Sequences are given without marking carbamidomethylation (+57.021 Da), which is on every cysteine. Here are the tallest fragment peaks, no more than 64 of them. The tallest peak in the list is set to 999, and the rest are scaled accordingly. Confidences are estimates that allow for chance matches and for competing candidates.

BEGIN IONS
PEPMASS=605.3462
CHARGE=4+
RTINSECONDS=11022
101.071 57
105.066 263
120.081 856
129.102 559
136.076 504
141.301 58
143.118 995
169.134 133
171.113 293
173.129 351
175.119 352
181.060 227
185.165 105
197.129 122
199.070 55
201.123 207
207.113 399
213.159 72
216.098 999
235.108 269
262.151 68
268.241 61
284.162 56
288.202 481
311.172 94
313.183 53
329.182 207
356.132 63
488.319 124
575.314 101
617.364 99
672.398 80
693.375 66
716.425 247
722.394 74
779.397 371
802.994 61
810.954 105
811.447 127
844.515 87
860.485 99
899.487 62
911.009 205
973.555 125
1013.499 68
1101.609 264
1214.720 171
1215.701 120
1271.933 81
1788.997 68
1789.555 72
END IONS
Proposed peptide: AVSQIVTVYDKLQEKVELLSR (very strong, 99%)
Modified residues: none
Molecular formula: C108H184N28O34
Theoretical neutral mass: 2417.3530 Da
Mass error: +1.1 ppm
Organism: Homo sapiens
Precursor neutral mass: 2417.356 Da
Labelled peaks: imm. Q 101.071, imm. Y 136.076, a2 143.118, b2 171.113, y1 175.119, y2 262.151, SQI-H2O internal 311.172, SQI internal 329.182, y4 488.319, y5 617.364, y6 716.425, b14-NH3++ 779.397, y13++ 810.954, y7 844.515, y14++ 860.485, y15++ 911.009, y8 973.555, y9 1101.609, y10 1214.720

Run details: Origin (species): Homo sapiens. Breast tumor biopsy proteomes were interpreted against reference proteome profiles of primary mammary fibroblasts (quiescent, TGFβ- or IL-1β-treated) and of a breast carcinoma cell line. This dataset holds the reference profile of untreated ZR-75-1 breast cancer cells, cytoplasmic fraction, analysed by label-free shotgun proteomics. Sample conditions: strain: ZR-75-1; material: cultured breast cancer cells; health: breast carcinoma cell line; method: label-free LC-MS/MS, Q Exactive. Protein digestion was performed with trypsin. How were the ions fragmented? By HCD.